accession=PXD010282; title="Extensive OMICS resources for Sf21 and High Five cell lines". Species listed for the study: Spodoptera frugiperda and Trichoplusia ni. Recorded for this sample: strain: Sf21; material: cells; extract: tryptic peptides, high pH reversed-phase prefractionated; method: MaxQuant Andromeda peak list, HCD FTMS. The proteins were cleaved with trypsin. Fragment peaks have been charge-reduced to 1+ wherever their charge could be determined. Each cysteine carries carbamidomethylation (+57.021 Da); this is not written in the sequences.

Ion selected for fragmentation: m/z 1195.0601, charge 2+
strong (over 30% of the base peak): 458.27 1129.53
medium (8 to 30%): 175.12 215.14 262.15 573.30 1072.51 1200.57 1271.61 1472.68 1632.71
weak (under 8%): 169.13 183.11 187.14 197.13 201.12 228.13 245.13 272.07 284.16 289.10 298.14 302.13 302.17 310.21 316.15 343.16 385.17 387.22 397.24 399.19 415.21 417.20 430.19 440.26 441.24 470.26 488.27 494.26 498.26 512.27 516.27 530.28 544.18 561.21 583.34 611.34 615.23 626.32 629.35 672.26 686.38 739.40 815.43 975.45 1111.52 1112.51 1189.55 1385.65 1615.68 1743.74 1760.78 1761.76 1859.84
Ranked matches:
1. ITLSDVQCSNAAGPCEIDPVSR (0.99)
Modified residues: only the fixed ones
Elemental formula: C97H161N29O37S2
Mass error: +0.3 ppm
Cleavages seen: 16 of 21
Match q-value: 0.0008
Protein: SFRICE_003126 (LOC118275545, A0A2H1WM93)
Taxon: Spodoptera frugiperda
Precursor neutral mass: 2388.106 Da
Order not shown by the fragments: I1-T2, L3-D5, P14-C15, P19-V20
Labelled peaks:
y1	175.12
int LS-H2O	183.11
a2	187.14
b2-H2O	197.13
int LS	201.12
b2	215.14
int VQ	228.13
y2-NH3	245.13
y2	262.15
int PVS	284.16
int QC	289.10
int LSD-H2O	298.14
int SDV	302.13
int TLS	302.17
b3-H2O	310.21
int LSD	316.15
int DVQ	343.16
b4-H2O	397.24
int DPVS	399.19
int TLSD	417.20
int SDVQ	430.19
y4-H2O	440.26
y4-NH3	441.24
y4	458.27
b5-H2O	512.27
b5	530.28
y5	573.30
b6-H2O	611.34
b6	629.35
y6	686.38
b7-H2O	739.40
y7	815.43
y9	1072.51
y10-H2O	1111.52
y10-NH3	1112.51
y10	1129.53
b11	1189.55
y11	1200.57
y12	1271.61
y13	1385.65
y14	1472.68
y15-NH3	1615.68
y15	1632.71
y16-NH3	1743.74
y16	1760.78
y17	1859.84